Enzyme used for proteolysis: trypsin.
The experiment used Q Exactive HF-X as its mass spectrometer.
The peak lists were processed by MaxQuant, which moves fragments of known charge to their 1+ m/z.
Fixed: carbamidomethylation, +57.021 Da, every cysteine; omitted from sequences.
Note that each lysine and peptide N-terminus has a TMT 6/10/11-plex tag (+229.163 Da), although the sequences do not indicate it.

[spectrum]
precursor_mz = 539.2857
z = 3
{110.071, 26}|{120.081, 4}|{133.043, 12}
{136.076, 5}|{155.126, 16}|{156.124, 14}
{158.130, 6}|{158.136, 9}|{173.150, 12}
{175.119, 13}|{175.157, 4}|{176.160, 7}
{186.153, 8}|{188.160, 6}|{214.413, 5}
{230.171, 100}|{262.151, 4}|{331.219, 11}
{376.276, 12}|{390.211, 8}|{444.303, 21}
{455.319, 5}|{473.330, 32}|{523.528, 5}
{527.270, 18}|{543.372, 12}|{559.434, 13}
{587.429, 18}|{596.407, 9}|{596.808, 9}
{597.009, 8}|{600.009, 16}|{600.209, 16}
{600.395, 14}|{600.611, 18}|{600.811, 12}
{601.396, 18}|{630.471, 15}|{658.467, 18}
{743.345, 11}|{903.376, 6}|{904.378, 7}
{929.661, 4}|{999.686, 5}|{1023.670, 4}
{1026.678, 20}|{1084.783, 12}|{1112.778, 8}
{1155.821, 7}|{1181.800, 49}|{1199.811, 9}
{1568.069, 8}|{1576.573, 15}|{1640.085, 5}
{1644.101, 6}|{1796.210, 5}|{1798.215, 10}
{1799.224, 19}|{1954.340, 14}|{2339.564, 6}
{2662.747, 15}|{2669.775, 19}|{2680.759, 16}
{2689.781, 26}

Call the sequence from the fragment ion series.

Precursor record: m/z 539.2857 | charge 3+ | neutral mass 1614.835 Da.

Here is the y series, read from the C-terminus and starting from water plus a proton (19.018):
y1 175.119: +156.101 = R
y2 262.151: +87.032 = S
y3 390.211: +128.060 = Q
y4 527.270: +137.059 = H
y6 743.345: +216.075 = a gap that fits D + T, or E + S (order open)
y7 903.376: +160.031 = C(+57.02)
Last y -> MH+ (whole peptide): 712.47 = a gap of unknown composition

Stepping through the b ions from the N-terminus, beginning from a proton (1.007):
b1 331.219: +330.212 = T with the terminal +229.16
b2 444.303: +113.084 = L/I
b3 543.372: +99.069 = V
b4 600.395: +57.023 = G

Between the cleavages of b 600.395 and y 903.376, by the precursor mass: 113.08 = L/I

That gives TLVGLC{216.075}HQSR; these steps do not settle the rest. L is written for L/I.

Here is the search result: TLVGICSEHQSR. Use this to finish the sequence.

SE accounts for the 216.075 gap (calc. 216.075).
The peptide's calculated mass is 1614.835 Da.

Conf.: firm
Ion assignments:
whole tag: 230.171
immonium H: 110.071
b2: 444.303
y4: 527.270
b4: 600.395
y1: 175.119
b3: 543.372
immonium C(cam): 133.043
y6: 743.345
b1: 331.219
y3: 390.211
y7 M+1: 904.378
y7: 903.376
y2: 262.151